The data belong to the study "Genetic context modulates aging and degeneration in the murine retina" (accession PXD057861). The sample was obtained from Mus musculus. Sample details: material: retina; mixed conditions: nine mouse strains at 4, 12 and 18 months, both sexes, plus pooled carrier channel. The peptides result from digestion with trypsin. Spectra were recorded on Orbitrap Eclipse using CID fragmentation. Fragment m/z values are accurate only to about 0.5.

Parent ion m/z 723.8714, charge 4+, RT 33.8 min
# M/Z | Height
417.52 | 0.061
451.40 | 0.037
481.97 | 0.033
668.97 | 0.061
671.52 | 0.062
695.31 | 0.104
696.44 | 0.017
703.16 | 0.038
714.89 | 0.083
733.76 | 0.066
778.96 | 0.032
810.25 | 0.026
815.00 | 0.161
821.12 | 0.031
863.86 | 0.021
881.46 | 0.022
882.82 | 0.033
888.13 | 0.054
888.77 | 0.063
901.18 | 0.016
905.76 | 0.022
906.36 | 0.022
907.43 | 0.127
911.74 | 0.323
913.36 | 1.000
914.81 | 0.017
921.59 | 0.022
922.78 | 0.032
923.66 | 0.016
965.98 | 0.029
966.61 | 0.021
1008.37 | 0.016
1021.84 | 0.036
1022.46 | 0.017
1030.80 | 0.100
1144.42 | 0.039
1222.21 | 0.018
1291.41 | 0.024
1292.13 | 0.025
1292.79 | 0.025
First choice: (+304.21)-GRAEDEGSTEEGGK(+304.21)ADEDK(+304.21)
Posterior probability: 0.90
Theoretical neutral mass: 2891.4566 Da; Matched intensity: 24%; Cleavages seen: 8 of 18; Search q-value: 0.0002; From protein: Transcription elongation factor A protein-like 5 (Tceal5, Q8CCT4); Location: 16-34; Taxon: Mus musculus; Neutral mass: 2891.456 Da; Order taken from the database: G1-D5, G7-E10, G12-K14, E17-D18
Identified fragments:
451.40  y(1)
481.97  b(6)++
668.97  b(10)++
695.31  y(3)
696.44  y(3) 13C
714.89  y(8)++
778.96  y(9)++
810.25  y(4)
815.00  b(18)+++
881.46  y(5)
965.98  y(13)++
1030.80  y(14)++